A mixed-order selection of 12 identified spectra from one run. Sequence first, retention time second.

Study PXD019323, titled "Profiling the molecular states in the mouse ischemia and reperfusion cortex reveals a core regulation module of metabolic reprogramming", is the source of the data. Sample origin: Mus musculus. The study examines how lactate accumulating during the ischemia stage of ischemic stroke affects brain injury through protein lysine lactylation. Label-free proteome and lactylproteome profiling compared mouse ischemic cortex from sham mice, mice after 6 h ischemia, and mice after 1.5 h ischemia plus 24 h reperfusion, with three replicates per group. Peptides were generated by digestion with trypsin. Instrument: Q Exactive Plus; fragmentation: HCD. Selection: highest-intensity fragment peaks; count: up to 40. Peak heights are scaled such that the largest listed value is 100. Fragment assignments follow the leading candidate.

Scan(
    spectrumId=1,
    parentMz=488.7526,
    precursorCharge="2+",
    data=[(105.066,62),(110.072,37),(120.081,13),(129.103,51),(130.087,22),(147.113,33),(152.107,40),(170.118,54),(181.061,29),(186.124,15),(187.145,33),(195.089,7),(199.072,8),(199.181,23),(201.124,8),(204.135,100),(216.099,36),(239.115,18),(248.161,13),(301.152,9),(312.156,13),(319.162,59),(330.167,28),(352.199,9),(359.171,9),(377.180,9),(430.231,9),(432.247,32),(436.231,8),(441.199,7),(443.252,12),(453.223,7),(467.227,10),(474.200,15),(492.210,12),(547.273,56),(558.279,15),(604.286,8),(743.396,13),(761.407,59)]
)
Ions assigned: y1 = 147.113 | y2 = 204.135 | y3 = 319.162 | y4 = 432.247 | y5 = 547.273 | y6 = 761.407 | b2 = 216.099 | b3 = 430.231 | y1-H2O = 129.103 | y1-NH3 = 130.087 | y2-H2O = 186.124 | y3-H2O = 301.152 | y6-H2O = 743.396 | y7-H2O 2+ = 436.231 | b2-NH3 = 199.072 | int. K[hydroxyisobutyryl]D = 330.167 | int. K[hydroxyisobutyryl]DI = 443.252 | int. K[hydroxyisobutyryl]DID = 558.279
Ranked matches: {"SQK[hydroxyisobutyryl]DIDGK": "90%"}
RT: 7.5 min

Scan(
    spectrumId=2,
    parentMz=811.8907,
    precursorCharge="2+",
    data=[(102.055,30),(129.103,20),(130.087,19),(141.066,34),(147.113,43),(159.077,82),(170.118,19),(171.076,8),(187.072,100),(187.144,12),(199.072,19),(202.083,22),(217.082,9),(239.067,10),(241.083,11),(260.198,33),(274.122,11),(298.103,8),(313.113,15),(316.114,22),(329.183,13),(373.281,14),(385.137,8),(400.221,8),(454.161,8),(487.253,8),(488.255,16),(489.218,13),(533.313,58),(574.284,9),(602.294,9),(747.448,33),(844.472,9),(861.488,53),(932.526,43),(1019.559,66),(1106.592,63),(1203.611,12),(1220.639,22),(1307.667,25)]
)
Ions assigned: y1 = 147.113 | y2 = 260.198 | y3 = 373.281 | y4 = 533.313 | y5 = 747.448 | y6 = 861.488 | y7 = 932.526 | y8 = 1019.559 | y9 = 1106.592 | y10 = 1220.639 | y11 = 1307.667 | b2 = 187.072 | b3 = 316.114 | y1-H2O = 129.103 | y1-NH3 = 130.087 | y10-NH3 = 1203.611 | b3-H2O = 298.103 | b4-H2O = 385.137 | a2 = 159.077 | int. ES-H2O = 199.072 | int. SN = 202.083 | int. ES = 217.082 | int. C[Carbamidomethyl]L = 274.122 | int. NK[hydroxyisobutyryl] = 329.183 | int. ANK[hydroxyisobutyryl] = 400.221 | int. SANK[hydroxyisobutyryl] = 487.253 | int. K[hydroxyisobutyryl]C[Carbamidomethyl]L = 488.255 | int. NK[hydroxyisobutyryl]C[Carbamidomethyl] = 489.218 | int. NK[hydroxyisobutyryl]C[Carbamidomethyl]L = 602.294 | imm E = 102.055
Ranked matches: {"GEESNSSANK[hydroxyisobutyryl]C[Carbamidomethyl]LLK": "90%"}
RT: 16.7 min

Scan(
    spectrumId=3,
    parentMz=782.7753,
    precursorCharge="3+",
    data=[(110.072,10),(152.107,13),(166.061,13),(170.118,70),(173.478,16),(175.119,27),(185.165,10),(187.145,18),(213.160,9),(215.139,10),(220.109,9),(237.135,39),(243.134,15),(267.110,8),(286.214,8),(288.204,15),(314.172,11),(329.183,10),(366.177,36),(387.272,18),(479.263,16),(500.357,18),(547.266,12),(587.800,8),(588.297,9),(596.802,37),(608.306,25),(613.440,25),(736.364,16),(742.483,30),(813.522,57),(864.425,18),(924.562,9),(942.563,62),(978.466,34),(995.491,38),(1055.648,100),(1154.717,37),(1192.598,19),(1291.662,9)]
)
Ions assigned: y1 = 175.119 | y2 = 288.204 | y3 = 387.272 | y4 = 500.357 | y5 = 613.440 | y6 = 742.483 | y7 = 813.522 | y8 = 942.563 | y9 = 1055.648 | y10 = 1154.717 | b2 = 237.135 | b3 = 366.177 | b4 = 479.263 | b5 = 608.306 | b6 = 736.364 | b7 = 864.425 | b8 = 978.466 | b9 = 1192.598 | b9 2+ = 596.802 | b10 = 1291.662 | y8-H2O = 924.562 | b9-H2O 2+ = 587.800 | int. VL-CO = 185.165 | int. VL = 213.160 | int. EL-CO = 215.139 | int. EL = 243.134 | int. HE = 267.110 | int. LEA = 314.172 | int. NK[hydroxyisobutyryl] = 329.183 | imm H = 110.072 | b9-H2O 2+ isotope = 588.297
Ranked matches: {"VHELEQQNK[hydroxyisobutyryl]VLEAELLVLR": "90%"}
RT: 45.2 min

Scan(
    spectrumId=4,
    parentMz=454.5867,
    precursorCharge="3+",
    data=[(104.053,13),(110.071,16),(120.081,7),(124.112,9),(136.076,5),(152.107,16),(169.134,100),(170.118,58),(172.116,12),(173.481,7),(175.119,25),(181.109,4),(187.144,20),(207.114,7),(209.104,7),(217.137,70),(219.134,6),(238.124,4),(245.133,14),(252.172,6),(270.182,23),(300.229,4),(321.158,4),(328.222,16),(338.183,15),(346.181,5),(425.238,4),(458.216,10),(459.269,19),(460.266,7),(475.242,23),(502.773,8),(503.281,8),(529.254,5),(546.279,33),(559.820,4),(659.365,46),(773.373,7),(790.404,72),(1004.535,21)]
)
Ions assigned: y1 = 175.119 | y2 = 338.183 | y3 = 475.242 | y3 2+ = 238.124 | y4 = 546.279 | y5 = 659.365 | y6 = 790.404 | y7 = 1004.535 | y7 2+ = 502.773 | b2 = 245.133 | y2-NH3 = 321.158 | y3-NH3 = 458.216 | y4-NH3 = 529.254 | y6-NH3 = 773.373 | a2 = 217.137 | int. AH-CO = 181.109 | int. AH = 209.104 | int. LK[hydroxyisobutyryl]-CO = 300.229 | int. LK[hydroxyisobutyryl] = 328.222 | int. K[hydroxyisobutyryl]M = 346.181 | imm M = 104.053 | imm H = 110.071 | imm Y = 136.076
Ranked matches: {"LMLK[hydroxyisobutyryl]MLAHYR": "90%"}
RT: 32.9 min

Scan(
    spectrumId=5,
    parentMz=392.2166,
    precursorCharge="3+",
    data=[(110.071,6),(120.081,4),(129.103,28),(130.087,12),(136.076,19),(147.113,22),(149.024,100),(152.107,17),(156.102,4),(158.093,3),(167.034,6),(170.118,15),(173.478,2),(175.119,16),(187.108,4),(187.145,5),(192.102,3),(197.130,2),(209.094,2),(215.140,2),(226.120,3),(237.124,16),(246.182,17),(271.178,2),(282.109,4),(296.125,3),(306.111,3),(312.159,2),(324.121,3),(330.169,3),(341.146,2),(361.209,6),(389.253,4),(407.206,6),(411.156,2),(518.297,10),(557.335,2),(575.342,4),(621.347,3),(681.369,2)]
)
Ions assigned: y1 = 147.113 | y2 = 246.182 | y3 = 361.209 | y4 = 575.342 | y1-H2O = 129.103 | y1-NH3 = 130.087 | y4-H2O = 557.335 | b3-NH3 = 341.146
Ranked matches: {"NDKEIK[hydroxyisobutyryl]DVK": "90%"}
RT: 8.4 min

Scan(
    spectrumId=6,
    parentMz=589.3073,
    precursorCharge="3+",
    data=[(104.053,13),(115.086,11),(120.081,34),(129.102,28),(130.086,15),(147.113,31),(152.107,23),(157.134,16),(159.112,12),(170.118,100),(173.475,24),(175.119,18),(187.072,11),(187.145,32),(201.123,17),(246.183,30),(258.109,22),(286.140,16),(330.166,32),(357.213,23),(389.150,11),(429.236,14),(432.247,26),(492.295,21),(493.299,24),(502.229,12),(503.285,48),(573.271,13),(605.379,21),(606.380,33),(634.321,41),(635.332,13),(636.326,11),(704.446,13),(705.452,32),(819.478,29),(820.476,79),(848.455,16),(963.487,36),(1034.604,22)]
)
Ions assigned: y1 = 147.113 | y2 = 246.183 | y4 = 432.247 | y5 = 503.285 | y6 = 634.321 | y7 = 848.455 | y8 = 963.487 | b2 = 201.123 | b4 = 429.236 | y1-H2O = 129.102 | y1-NH3 = 130.086 | y3-H2O = 357.213 | int. AGE = 258.109 | int. VEG = 286.140 | int. MAGE = 389.150 | imm M = 104.053 | imm F = 120.081
Ranked matches: {"LSVEGFAVDK[hydroxyisobutyryl]MAGEVK": "90%"}
RT: 39.1 min

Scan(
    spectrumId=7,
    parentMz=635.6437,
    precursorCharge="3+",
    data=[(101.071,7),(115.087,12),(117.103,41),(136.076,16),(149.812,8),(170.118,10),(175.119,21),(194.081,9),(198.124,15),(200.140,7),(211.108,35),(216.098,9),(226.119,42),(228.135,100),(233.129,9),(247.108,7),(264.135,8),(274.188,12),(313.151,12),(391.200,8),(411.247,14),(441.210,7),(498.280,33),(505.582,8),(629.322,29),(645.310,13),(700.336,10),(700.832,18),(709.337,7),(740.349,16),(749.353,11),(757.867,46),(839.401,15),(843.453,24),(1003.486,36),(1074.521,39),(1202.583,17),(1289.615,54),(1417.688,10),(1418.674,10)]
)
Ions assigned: y1 = 175.119 | y2 = 274.188 | y3 = 411.247 | y4 = 498.280 | y5 = 629.322 | y6 = 843.453 | y7 = 1003.486 | y8 = 1074.521 | y9 = 1202.583 | y10 = 1289.615 | y10 2+ = 645.310 | y11 2+ = 709.337 | y12 2+ = 757.867 | y12 3+ = 505.582 | y13 2+ = 839.401 | b2 = 228.135 | b3 = 391.200 | y11-H2O 2+ = 700.336 | y11-NH3 2+ = 700.832 | y12-NH3 2+ = 749.353 | b2-NH3 = 211.108 | a2 = 200.140 | int. PQ-CO = 198.124 | int. QS = 216.098 | int. PQ = 226.119 | int. PQS = 313.151 | int. PQSQ = 441.210 | imm Q = 101.071 | imm Y = 136.076
Ranked matches: {"VQYPQSQAC[Carbamidomethyl]K[hydroxyisobutyryl]MSHVR": "90%"}
RT: 15.6 min

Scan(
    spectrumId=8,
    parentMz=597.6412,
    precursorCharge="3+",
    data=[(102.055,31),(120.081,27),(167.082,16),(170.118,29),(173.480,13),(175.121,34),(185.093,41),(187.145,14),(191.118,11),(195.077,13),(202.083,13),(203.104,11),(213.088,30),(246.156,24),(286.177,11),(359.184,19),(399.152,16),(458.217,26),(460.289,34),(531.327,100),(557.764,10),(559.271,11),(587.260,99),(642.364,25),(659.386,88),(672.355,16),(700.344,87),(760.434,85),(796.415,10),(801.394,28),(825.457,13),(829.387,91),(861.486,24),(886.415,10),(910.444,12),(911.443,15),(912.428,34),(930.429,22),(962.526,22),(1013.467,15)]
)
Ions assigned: y1 = 175.121 | y2 = 246.156 | y3 = 460.289 | y4 = 531.327 | y5 = 659.386 | y6 = 760.434 | y7 = 861.486 | y8 = 962.526 | b3 = 458.217 | b4 = 587.260 | b5 = 700.344 | b6 = 829.387 | b7 = 930.429 | y5-NH3 = 642.364 | b7-H2O = 912.428 | b8-H2O = 1013.467 | b9-H2O 2+ = 557.764 | a6 = 801.394 | int. TT-H2O = 185.093 | int. TT = 203.104 | int. AK[hydroxyisobutyryl] = 286.177 | imm E = 102.055
Ranked matches: {"RWDELETTTQAK[hydroxyisobutyryl]AR": "90%"}
RT: 20.1 min

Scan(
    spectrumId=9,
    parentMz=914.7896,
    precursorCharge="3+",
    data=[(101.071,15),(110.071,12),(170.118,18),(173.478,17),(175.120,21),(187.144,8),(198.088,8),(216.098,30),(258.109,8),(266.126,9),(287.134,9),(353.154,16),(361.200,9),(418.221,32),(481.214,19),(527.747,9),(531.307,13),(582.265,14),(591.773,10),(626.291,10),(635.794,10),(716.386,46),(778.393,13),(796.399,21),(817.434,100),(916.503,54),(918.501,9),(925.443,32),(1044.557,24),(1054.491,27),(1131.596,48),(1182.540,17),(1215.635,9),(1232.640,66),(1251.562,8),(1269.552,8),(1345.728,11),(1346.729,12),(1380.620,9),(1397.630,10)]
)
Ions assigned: y1 = 175.120 | y2 = 361.200 | y3 = 418.221 | y4 = 531.307 | y6 = 716.386 | y7 = 817.434 | y8 = 916.503 | y9 = 1044.557 | y10 = 1131.596 | y11 = 1232.640 | y12 = 1345.728 | b2 = 216.098 | b3 = 353.154 | b4 = 481.214 | b5 = 582.265 | b6 = 796.399 | b7 = 925.443 | b8 = 1054.491 | b8 2+ = 527.747 | b9 = 1182.540 | b9 2+ = 591.773 | b11 = 1397.630 | b2-H2O = 198.088 | b6-H2O = 778.393 | b10-H2O = 1251.562 | b10-H2O 2+ = 626.291 | b11-NH3 = 1380.620 | int. EQ = 258.109 | int. QH = 266.126 | int. TGQ = 287.134 | imm Q = 101.071 | imm H = 110.071 | y12 isotope = 1346.729
Ranked matches: {"SQHQTK[hydroxyisobutyryl]EEQSQITSQVTGQIGWR": "90%"}
RT: 26.7 min

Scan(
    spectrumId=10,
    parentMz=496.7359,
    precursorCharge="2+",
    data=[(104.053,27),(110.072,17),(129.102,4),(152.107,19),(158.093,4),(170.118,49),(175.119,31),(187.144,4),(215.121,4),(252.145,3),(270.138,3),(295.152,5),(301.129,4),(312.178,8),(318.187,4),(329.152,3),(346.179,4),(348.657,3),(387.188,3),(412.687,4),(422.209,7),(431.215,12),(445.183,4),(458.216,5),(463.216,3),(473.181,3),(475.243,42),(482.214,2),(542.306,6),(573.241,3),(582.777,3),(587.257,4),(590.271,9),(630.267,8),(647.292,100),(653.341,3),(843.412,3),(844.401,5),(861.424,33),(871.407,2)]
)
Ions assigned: y1 = 175.119 | y2 = 312.178 | y3 = 475.243 | y4 = 590.271 | y5 = 647.292 | y6 = 861.424 | y6 2+ = 431.215 | b2 = 346.179 | y1-NH3 = 158.093 | y2-NH3 = 295.152 | y3-NH3 = 458.216 | y4-NH3 = 573.241 | y5-NH3 = 630.267 | y6-H2O = 843.412 | y6-NH3 = 844.401 | y6-H2O 2+ = 422.209 | b2-NH3 = 329.152 | a2 = 318.187 | int. YH = 301.129 | int. K[hydroxyisobutyryl]GD = 387.188 | int. GDYH = 473.181 | imm M = 104.053 | imm H = 110.072
Ranked matches: {"MK[hydroxyisobutyryl]GDYHR": "90%"}
RT: 6.5 min

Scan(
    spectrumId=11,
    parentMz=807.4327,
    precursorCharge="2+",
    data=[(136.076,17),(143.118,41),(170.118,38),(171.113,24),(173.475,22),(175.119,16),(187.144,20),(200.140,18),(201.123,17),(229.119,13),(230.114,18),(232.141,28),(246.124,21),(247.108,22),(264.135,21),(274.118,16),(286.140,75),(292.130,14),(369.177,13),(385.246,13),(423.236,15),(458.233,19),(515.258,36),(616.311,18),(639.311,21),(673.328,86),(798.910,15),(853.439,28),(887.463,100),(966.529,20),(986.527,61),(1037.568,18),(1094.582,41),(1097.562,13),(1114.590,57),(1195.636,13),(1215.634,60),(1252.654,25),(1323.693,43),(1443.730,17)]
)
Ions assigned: y1 = 175.119 | y2 = 232.141 | y4 = 458.233 | y5 = 515.258 | y6 = 616.311 | y7 = 673.328 | y8 = 887.463 | y9 = 986.527 | y10 = 1114.590 | y11 = 1215.634 | b2 = 171.113 | b3 = 286.140 | y10-NH3 = 1097.562 | a2 = 143.118 | prec-NH3 2+ = 798.910 | int. ID-CO = 201.123 | int. ID = 229.119 | int. TQ = 230.114
Ranked matches: {"GIDLTQVK[hydroxyisobutyryl]GTGPEGR": "90%"}
RT: 26.4 min

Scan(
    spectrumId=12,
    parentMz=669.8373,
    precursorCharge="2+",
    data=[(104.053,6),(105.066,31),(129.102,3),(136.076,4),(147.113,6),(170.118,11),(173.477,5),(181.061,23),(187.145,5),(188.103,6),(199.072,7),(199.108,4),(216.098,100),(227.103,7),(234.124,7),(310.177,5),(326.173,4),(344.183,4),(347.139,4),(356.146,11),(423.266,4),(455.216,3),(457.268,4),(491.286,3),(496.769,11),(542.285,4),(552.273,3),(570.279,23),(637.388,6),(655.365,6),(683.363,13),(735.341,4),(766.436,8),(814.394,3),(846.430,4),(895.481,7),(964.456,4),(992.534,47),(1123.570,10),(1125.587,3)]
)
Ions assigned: y1 = 147.113 | y2 = 310.177 | y3 = 423.266 | y4 = 637.388 | y5 = 766.436 | y6 = 895.481 | y7 = 992.534 | y7 2+ = 496.769 | y8 = 1123.570 | b2 = 216.098 | b3 = 347.139 | y1-H2O = 129.102 | b2-NH3 = 199.072 | a2 = 188.103 | int. PE-CO = 199.108 | int. PE = 227.103 | int. EK[hydroxyisobutyryl]-H2O = 326.173 | int. EK[hydroxyisobutyryl] = 344.183 | int. PEE = 356.146 | int. EK[hydroxyisobutyryl]L = 457.268 | int. K[hydroxyisobutyryl]LY = 491.286 | int. PEEK[hydroxyisobutyryl] = 570.279 | int. PEEK[hydroxyisobutyryl]L = 683.363 | int. PEEK[hydroxyisobutyryl]LY = 846.430 | imm M = 104.053 | imm Y = 136.076
Ranked matches: {"SQMPEEK[hydroxyisobutyryl]LYK": "90%"}
RT: 20.3 min